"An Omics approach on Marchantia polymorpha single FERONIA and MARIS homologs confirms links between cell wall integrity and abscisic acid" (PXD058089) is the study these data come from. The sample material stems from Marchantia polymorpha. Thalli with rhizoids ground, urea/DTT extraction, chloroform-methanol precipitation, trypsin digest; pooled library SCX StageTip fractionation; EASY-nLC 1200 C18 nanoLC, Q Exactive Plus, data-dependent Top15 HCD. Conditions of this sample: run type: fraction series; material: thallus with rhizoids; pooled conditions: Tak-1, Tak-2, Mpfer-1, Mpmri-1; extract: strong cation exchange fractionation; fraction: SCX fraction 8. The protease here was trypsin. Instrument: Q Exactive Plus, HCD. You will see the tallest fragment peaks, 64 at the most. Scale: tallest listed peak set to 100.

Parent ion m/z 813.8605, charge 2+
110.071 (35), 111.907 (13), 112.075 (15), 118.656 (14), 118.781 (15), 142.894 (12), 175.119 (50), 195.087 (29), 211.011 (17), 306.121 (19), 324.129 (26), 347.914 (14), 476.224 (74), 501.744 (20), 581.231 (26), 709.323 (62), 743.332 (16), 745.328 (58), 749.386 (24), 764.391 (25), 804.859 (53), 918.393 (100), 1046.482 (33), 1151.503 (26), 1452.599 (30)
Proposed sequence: HGEQEKPETDWDR, near certain, 99%
Modifications: none; Elemental formula: C68H99N21O26; Theoretical neutral mass: 1625.7070 Da; Mass error: -0.3 ppm; Explained intensity: 77%; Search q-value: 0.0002; Residues the ladder does not order: Q4-E5, P7-D10, W11-D12
Explained peaks: 175.119 y1, 476.224 y3, 918.393 y7, 1046.482 y8, 745.328 y12^2, 195.087 b2, 324.129 b3, 581.231 b5, 709.323 b6, 1151.503 b10, 1452.599 b12, 306.121 b3-H2O, 804.859 parent-H2O^2, 110.071 imm(H)